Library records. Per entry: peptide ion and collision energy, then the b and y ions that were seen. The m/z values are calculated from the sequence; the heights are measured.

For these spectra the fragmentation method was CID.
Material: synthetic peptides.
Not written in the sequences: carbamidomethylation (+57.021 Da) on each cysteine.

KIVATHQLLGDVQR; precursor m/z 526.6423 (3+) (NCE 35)
1. 725.412 ... 1000 = y_13^2+
2. 668.870 ... 861 = y_12^2+
3. 574.294 ... 476 = y_5
4. 502.816 ... 413 = b_9^2+
5. 687.378 ... 398 = y_6
6. 446.274 ... 328 = b_8^2+
7. 389.732 ... 250 = b_7^2+
8. 800.462 ... 192 = y_7
9. 650.398 ... 173 = b_6
10. 619.336 ... 149 = y_11^2+
11. 402.246 ... 136 = y_3
12. 588.840 ... 98 = b_11^2+
13. 517.273 ... 80 = y_4
14. 464.764 ... 79 = y_8^2+
15. 583.817 ... 70 = y_10^2+
16. 928.521 ... 44 = y_8
17. 325.703 ... 36 = b_6^2+
18. 533.294 ... 28 = y_9^2+
19. 702.404 ... 25 = b_13^2+
20. 242.186 ... 24 = b_2
21. 344.193 ... 22 = y_6^2+
22. 303.178 ... 21 = y_2
23. 638.375 ... 19 = b_12^2+
24. 778.457 ... 18 = b_7
25. 341.255 ... 17 = b_3
26. 513.340 ... 16 = b_5
27. 175.119 ... 15 = y_1
28. 412.292 ... 14 = b_4
29. 891.541 ... 12 = b_8
30. 400.735 ... 8 = y_7^2+
31. 1065.580 ... 6 = y_9
32. 1275.742 ... 4 = b_12
33. 171.131 ... 3 = b_3^2+
34. 1237.665 ... 2 = y_11
35. 287.651 ... 2 = y_5^2+
36. 531.327 ... 1 = b_10^2+
37. 1166.628 ... 1 = y_10
38. 152.092 ... 1 = y_2^2+
39. 257.173 ... 1 = b_5^2+
40. 259.140 ... 1 = y_4^2+
41. 1004.625 ... 1 = b_9

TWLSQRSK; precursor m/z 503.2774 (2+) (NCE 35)
1. 718.421 ... 1000 = y_6
2. 605.337 ... 595 = y_5
3. 288.134 ... 579 = b_2
4. 452.754 ... 164 = y_7^2+
5. 359.714 ... 93 = y_6^2+
6. 401.218 ... 78 = b_3
7. 518.305 ... 72 = y_4
8. 859.442 ... 68 = b_7
9. 390.246 ... 49 = y_3
10. 772.410 ... 40 = b_6
11. 488.250 ... 37 = b_4
12. 386.709 ... 31 = b_6^2+
13. 234.145 ... 19 = y_2
14. 430.225 ... 16 = b_7^2+
15. 616.309 ... 15 = b_5
16. 147.113 ... 11 = y_1
17. 303.172 ... 10 = y_5^2+
18. 904.500 ... 9 = y_7
19. 259.656 ... 6 = y_4^2+

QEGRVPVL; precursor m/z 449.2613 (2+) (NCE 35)
1. 383.714 ... 1000 = b_7^2+
2. 328.223 ... 708 = y_3
3. 640.414 ... 512 = y_6
4. 427.292 ... 259 = y_4
5. 132.102 ... 236 = y_1
6. 570.299 ... 207 = b_5
7. 258.108 ... 138 = b_2
8. 766.421 ... 138 = b_7
9. 334.180 ... 104 = b_6^2+
10. 471.231 ... 40 = b_4
11. 769.457 ... 31 = y_7
12. 385.232 ... 28 = y_7^2+
13. 231.170 ... 26 = y_2
14. 667.352 ... 20 = b_6
15. 583.393 ... 11 = y_5
16. 320.711 ... 7 = y_6^2+
17. 315.130 ... 1 = b_3

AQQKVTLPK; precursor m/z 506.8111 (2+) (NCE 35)
1. 769.457 ... 1000 = b_7
2. 244.166 ... 939 = y_2
3. 813.519 ... 864 = y_7
4. 685.461 ... 497 = y_6
5. 557.366 ... 385 = y_5
6. 200.103 ... 316 = b_2
7. 458.297 ... 288 = y_4
8. 555.325 ... 198 = b_5
9. 357.250 ... 191 = y_3
10. 656.373 ... 139 = b_6
11. 328.162 ... 126 = b_3
12. 407.263 ... 118 = y_7^2+
13. 471.293 ... 63 = y_8^2+
14. 456.257 ... 57 = b_4
15. 866.509 ... 34 = b_8
16. 147.113 ... 32 = y_1
17. 433.758 ... 22 = b_8^2+
18. 385.232 ... 17 = b_7^2+
19. 228.632 ... 3 = b_4^2+
20. 278.166 ... 1 = b_5^2+
21. 279.186 ... 1 = y_5^2+
22. 343.234 ... 1 = y_6^2+
23. 941.578 ... 1 = y_8

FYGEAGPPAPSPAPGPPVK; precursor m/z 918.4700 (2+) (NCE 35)
1. 946.536 ... 1000 = y_10
2. 1211.678 ... 773 = y_13
3. 606.343 ... 710 = y_13^2+
4. 594.361 ... 612 = y_6
5. 890.404 ... 551 = b_9
6. 1268.700 ... 491 = y_14
7. 1242.579 ... 485 = b_13
8. 763.404 ... 241 = y_17^2+
9. 762.451 ... 168 = y_8
10. 1114.625 ... 165 = y_12
11. 1339.632 ... 161 = b_14
12. 1339.737 ... 161 = y_15
13. 625.262 ... 141 = b_6
14. 634.854 ... 131 = y_14^2+
15. 1074.489 ... 101 = b_11
16. 670.372 ... 86 = y_15^2+
17. 440.287 ... 75 = y_4
18. 1017.573 ... 59 = y_11
19. 497.203 ... 53 = b_4
20. 497.308 ... 53 = y_5
21. 568.240 ... 49 = b_5
22. 849.483 ... 37 = y_9
23. 1396.653 ... 36 = b_15
24. 1689.827 ... 32 = b_18
25. 819.367 ... 25 = b_8
26. 844.936 ... 24 = y_18^2+
27. 722.314 ... 24 = b_7
28. 368.160 ... 18 = b_3
29. 311.139 ... 17 = b_2
30. 734.893 ... 17 = y_16^2+
31. 343.234 ... 12 = y_3
32. 557.816 ... 11 = y_12^2+
33. 987.457 ... 10 = b_10
34. 665.398 ... 9 = y_7
35. 1525.801 ... 9 = y_17
36. 473.771 ... 8 = y_10^2+
37. 509.290 ... 7 = y_11^2+
38. 1171.542 ... 6 = b_12
39. 1493.706 ... 5 = b_16
40. 425.245 ... 3 = y_9^2+
41. 1590.759 ... 1 = b_17
42. 1468.779 ... 1 = y_16
43. 1688.864 ... 1 = y_18

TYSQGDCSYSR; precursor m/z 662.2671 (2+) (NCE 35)
1. 1059.416 ... 1000 = y_9
2. 530.212 ... 906 = y_9^2+
3. 844.325 ... 796 = y_7
4. 972.384 ... 247 = y_8
5. 265.118 ... 201 = b_2
6. 512.246 ... 191 = y_4
7. 672.277 ... 189 = y_5
8. 787.304 ... 149 = y_6
9. 611.743 ... 90 = y_10^2+
10. 652.257 ... 82 = b_6
11. 425.214 ... 70 = y_3
12. 262.151 ... 68 = y_2
13. 352.150 ... 56 = b_3
14. 486.696 ... 56 = y_8^2+
15. 480.209 ... 52 = b_4
16. 1062.383 ... 44 = b_9
17. 537.230 ... 26 = b_5
18. 812.288 ... 24 = b_7
19. 1149.415 ... 19 = b_10
20. 899.320 ... 18 = b_8
21. 394.156 ... 2 = y_6^2+
22. 1222.479 ... 2 = y_10
23. 336.642 ... 1 = y_5^2+
24. 422.666 ... 1 = y_7^2+

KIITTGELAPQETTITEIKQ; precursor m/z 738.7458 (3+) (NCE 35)
1. 1034.580 ... 1000 = b_19^2+
2. 970.533 ... 826 = b_18^2+
3. 927.551 ... 425 = b_9
4. 644.343 ... 384 = y_11^2+
5. 618.346 ... 219 = y_5
6. 913.991 ... 208 = b_17^2+
7. 275.171 ... 119 = y_2
8. 849.470 ... 100 = b_16^2+
9. 856.514 ... 86 = b_8
10. 832.477 ... 75 = y_7
11. 679.862 ... 74 = y_12^2+
12. 798.946 ... 68 = b_15^2+
13. 517.298 ... 67 = y_4
14. 691.880 ... 58 = b_13^2+
15. 641.356 ... 55 = b_12^2+
16. 388.255 ... 49 = y_3
17. 933.525 ... 47 = y_8
18. 1287.679 ... 46 = y_11
19. 930.483 ... 37 = y_17^2+
20. 731.430 ... 36 = y_6
21. 355.270 ... 33 = b_3
22. 1062.568 ... 26 = y_9
23. 743.430 ... 24 = b_7
24. 464.279 ... 22 = b_9^2+
25. 456.318 ... 22 = b_4
26. 557.366 ... 19 = b_5
27. 800.925 ... 19 = y_14^2+
28. 829.436 ... 12 = y_15^2+
29. 987.026 ... 12 = y_18^2+
30. 576.835 ... 12 = b_11^2+
31. 1043.568 ... 12 = y_19^2+
32. 1152.662 ... 11 = b_11
33. 242.186 ... 11 = b_2
34. 742.404 ... 11 = b_14^2+
35. 1281.705 ... 9 = b_12
36. 614.387 ... 8 = b_6
37. 428.761 ... 8 = b_8^2+
38. 531.787 ... 8 = y_9^2+
39. 595.817 ... 7 = y_10^2+
40. 467.266 ... 7 = y_8^2+
41. 1358.716 ... 6 = y_12
42. 1596.884 ... 6 = b_15
43. 372.219 ... 4 = b_7^2+
44. 1190.626 ... 4 = y_10
45. 1024.604 ... 4 = b_10
46. 1382.753 ... 3 = b_13
47. 416.742 ... 3 = y_7^2+
48. 259.153 ... 2 = y_4^2+
49. 1826.975 ... 2 = b_17
50. 366.219 ... 2 = y_6^2+
51. 1483.800 ... 2 = b_14
52. 1697.932 ... 1 = b_16
53. 1940.059 ... 1 = b_18
54. 279.186 ... 1 = b_5^2+
55. 1600.843 ... 1 = y_14
56. 309.676 ... 1 = y_5^2+